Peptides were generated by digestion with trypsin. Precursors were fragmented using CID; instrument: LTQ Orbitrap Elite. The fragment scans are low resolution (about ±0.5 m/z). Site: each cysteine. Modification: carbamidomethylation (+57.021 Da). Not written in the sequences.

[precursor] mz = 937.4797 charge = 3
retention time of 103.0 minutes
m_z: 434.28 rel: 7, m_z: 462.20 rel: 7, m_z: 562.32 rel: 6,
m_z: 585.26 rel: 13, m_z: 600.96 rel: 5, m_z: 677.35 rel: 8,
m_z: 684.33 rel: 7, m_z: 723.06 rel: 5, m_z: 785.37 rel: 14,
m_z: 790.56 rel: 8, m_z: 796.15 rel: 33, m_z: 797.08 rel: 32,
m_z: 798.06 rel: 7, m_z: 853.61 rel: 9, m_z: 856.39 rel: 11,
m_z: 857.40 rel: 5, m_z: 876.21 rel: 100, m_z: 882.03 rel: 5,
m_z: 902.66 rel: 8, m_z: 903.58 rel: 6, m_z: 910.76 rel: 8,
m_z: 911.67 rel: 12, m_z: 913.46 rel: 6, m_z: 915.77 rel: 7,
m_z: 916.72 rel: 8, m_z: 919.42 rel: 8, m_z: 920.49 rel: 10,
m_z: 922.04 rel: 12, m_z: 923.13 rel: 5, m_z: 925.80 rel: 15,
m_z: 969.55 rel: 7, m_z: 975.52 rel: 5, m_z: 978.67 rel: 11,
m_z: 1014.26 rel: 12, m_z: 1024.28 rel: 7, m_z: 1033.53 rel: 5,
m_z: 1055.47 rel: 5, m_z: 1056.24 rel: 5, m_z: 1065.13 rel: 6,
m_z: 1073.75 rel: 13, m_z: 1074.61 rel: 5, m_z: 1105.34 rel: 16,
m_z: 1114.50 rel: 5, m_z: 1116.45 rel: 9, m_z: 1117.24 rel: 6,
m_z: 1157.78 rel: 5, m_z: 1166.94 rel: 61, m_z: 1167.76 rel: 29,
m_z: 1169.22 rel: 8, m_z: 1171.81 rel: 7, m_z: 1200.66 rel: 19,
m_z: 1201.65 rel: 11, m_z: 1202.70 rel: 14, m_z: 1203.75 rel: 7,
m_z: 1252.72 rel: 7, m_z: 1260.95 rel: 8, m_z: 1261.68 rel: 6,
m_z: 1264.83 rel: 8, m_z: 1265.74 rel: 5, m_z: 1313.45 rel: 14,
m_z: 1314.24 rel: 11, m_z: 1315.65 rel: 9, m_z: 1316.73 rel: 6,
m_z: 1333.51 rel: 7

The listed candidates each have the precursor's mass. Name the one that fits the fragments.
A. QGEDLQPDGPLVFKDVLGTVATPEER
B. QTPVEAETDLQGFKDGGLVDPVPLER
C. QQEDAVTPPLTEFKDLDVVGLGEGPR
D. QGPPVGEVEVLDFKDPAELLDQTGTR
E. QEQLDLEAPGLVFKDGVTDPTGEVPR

(D)
Matching the b and y ions to the spectrum gives 4 for A, 2 for B, 2 for C, 16 for D and 4 for E.

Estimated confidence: 99%
Fragment annotation: 434.28 is y4; 462.20 is b5-NH3; 562.32 is y5; 677.35 is y6; 684.33 is b13 2+; 790.56 is y7; 796.15 is y14 2+; 853.61 is y15 2+; 876.21 is y24 3+; 975.52 is b10-NH3; 1024.28 is y18 2+; 1073.75 is y19 2+; 1166.94 is y21 2+; 1200.66 is y11; 1201.65 is y11 isotope; 1202.70 is b12-H2O; 1203.75 is b12-H2O isotope; 1264.83 is y23 2+; 1313.45 is y24 2+; 1315.65 is y12; 1316.73 is y12 isotope